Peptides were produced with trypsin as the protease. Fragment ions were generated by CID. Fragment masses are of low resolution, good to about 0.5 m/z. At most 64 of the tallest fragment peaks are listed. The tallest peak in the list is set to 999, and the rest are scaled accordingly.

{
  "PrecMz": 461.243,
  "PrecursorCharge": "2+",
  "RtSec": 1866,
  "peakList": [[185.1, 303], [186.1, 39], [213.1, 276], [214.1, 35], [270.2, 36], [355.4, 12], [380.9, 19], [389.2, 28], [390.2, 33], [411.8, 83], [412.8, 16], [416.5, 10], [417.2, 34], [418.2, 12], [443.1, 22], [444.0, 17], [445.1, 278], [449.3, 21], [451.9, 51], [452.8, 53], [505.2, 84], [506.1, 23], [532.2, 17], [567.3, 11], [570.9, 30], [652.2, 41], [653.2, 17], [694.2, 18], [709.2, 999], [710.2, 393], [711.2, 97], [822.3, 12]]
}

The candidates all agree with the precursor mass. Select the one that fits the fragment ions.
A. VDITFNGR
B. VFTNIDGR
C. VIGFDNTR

Final answer: C, VIGFDNTR.

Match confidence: 99%
Fragment matches: 709.2 y6 | 710.2 y6 13C | 185.1 a2 | 213.1 b2 | 505.2 y4 | 411.8 y7++ | 652.2 y5 | 270.2 b3 | 417.2 b4 | 390.2 y3 | 389.2 a4 | 506.1 y4 13C | 532.2 b5 | 653.2 y5 13C | 418.2 b4 13C